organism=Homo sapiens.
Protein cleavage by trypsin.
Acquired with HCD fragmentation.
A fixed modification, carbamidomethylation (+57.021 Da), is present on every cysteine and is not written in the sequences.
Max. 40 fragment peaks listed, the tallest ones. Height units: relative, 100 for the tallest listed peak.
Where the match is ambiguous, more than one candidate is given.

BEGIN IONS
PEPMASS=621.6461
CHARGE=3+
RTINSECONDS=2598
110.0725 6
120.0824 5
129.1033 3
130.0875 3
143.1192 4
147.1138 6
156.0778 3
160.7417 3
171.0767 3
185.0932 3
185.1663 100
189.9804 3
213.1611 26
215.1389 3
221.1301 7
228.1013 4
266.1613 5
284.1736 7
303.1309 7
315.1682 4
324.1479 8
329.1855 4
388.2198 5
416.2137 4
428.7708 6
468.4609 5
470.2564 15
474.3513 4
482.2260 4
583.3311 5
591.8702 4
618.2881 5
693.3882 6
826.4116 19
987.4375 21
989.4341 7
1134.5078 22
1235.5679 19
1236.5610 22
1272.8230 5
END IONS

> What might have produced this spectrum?
VITSGGITFCDQ(+0.98)LWHK [99%]

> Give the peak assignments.
immonium H = 110.0725; immonium F = 120.0824; y1-H2O = 129.1033; y1-NH3 = 130.0875; y1 = 147.1138; a2 = 185.1663; b2 = 213.1611; int IT = 215.1389; y2-H2O = 266.1613; y2 = 284.1736; int TSGG = 303.1309; int SGGI = 315.1682; int WH = 324.1479; int GGIT = 329.1855; y3 = 470.2564; y4 = 583.3311; y9 2+ = 618.2881; y7 = 987.4375; y8 = 1134.5078; y9 = 1235.5679; y9 iso1 = 1236.5610

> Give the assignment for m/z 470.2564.
m/z 470.2564 represents y3, namely the last 3 residues (WHK), charge 1+.

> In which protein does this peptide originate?
Four and a half LIM domains protein 5 (FHL5, Q5TD97), residues 169 to 184.

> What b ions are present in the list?
b2.